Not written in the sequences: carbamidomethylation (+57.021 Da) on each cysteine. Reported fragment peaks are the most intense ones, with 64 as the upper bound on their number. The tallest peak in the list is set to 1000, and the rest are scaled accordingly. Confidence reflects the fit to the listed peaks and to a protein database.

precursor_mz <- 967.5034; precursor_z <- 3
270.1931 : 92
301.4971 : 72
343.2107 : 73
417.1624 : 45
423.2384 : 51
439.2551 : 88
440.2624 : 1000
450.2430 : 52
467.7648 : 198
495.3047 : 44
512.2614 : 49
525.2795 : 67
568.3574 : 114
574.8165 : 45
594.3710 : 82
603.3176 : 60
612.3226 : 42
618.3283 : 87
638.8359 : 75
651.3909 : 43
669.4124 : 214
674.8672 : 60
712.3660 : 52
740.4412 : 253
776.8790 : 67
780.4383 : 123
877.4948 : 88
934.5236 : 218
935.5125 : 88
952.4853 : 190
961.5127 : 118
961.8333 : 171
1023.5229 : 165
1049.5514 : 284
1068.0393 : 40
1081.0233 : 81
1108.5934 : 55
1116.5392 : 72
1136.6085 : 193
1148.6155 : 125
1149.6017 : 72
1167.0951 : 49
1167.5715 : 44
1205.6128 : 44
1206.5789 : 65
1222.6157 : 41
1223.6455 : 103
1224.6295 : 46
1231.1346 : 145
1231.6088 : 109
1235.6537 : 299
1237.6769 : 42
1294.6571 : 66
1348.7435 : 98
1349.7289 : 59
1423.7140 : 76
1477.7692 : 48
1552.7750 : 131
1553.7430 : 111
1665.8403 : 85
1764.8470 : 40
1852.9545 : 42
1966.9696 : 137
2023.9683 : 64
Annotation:
- 270.1931: b2
- 343.2107: y3
- 417.1624: internal-SAEE
- 423.2384: y4-NH3
- 439.2551: y8²⁺
- 440.2624: y4
- 467.7648: y9²⁺
- 495.3047: b4
- 512.2614: b10²⁺
- 525.2795: y10²⁺
- 568.3574: y5
- 574.8165: y11²⁺
- 594.3710: b5
- 603.3176: b12-H2O²⁺
- 612.3226: b12²⁺
- 618.3283: y12²⁺
- 638.8359: b13-H2O²⁺
- 651.3909: b6
- 669.4124: y6
- 674.8672: y13²⁺
- 712.3660: b14²⁺
- 740.4412: y7
- 776.8790: b15²⁺
- 780.4383: b7
- 877.4948: y8
- 934.5236: y9
- 952.4853: b9
- 961.5127: prec-H2O³⁺
- 961.8333: prec-NH3³⁺
- 1023.5229: b10
- 1049.5514: y10
- 1081.0233: b21²⁺
- 1116.5392: b22²⁺
- 1136.6085: b11
- 1148.6155: y11
- 1167.0951: b23²⁺
- 1205.6128: b12-H2O
- 1222.6157: b24-NH3²⁺
- 1223.6455: b12
- 1231.1346: b24²⁺
- 1235.6537: y12
- 1294.6571: b13
- 1348.7435: y13
- 1423.7140: b14
- 1477.7692: y14
- 1552.7750: b15
- 1665.8403: b16
- 1966.9696: b19
- 2023.9683: b20
Putative peptide: RLPQVGEGDALSAEEISVDGHATKPPAR
Estimated probability: 0.99
Elemental formula: C123H202N38O43; Theoretical neutral mass: 2899.4788 Da; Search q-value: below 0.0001; Observed mass: 2899.488 Da

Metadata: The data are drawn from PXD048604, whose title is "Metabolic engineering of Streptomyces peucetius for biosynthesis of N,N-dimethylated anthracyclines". The sample was prepared from Streptomyces peucetius subsp. caesius. Biomass lysed in SDS buffer, chloroform-methanol precipitation, RapiGest, DTT/iodoacetamide, trypsin digestion, StageTip C18 desalting; nanoLC (HSS T3 C18) on Q Exactive HF, positive DDA, MaxQuant LFQ. The digestion used trypsin. Which instrument and fragmentation? Q Exactive HF and HCD.